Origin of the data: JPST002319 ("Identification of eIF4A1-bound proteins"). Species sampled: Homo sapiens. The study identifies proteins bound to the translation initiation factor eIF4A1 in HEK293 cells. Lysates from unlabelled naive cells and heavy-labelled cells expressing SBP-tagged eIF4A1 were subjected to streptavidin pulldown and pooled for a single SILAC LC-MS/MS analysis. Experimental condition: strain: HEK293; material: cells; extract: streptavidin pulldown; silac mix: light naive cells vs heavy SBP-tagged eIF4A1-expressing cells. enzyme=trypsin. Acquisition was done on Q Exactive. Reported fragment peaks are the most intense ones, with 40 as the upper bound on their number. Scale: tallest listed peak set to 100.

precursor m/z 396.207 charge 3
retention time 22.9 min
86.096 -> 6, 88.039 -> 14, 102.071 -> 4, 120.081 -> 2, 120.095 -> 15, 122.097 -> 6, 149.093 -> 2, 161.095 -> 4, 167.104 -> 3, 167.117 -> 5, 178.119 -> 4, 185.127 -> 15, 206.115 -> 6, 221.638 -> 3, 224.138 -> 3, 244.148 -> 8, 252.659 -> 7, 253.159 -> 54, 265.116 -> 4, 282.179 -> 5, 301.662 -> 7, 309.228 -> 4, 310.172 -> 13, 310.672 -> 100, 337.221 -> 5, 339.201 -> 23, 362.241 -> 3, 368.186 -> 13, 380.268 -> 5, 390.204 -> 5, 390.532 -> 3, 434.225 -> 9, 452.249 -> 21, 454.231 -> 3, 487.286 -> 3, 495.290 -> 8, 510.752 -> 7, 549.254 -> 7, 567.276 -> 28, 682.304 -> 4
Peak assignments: y1 +R(+10.01) 185.127 | y2 +P 282.179 | y3 +G 339.201 | y4^2+ +R(+10.01) 253.159 | y5^2+ +D 310.672 | y6^2+ +D 368.186 | y9^2+ +GLD 510.752 | b2 +R(+10.01)G 224.138 | b3 +L 337.221 | b4 +D 452.249 | b5 +D 567.276 | b6 +D 682.304 | y1-H2O 167.117 | a3 309.228 | parent-H2O^3+ 390.204 | parent-NH3^3+ 390.532 | imm. L/I 86.096 | imm. D 88.039
Likeliest peptide: R(+10.01)GLDDDR(+10.01)GPR(+10.01)
Confidence: confident, 99%
Also possible: none
Elemental formula: C27[13C]18H77N7[15N]12O17
Explained intensity: 72%
Protein's organism: Homo sapiens
Observed mass: 1185.599 Da
Residues the ladder does not order: none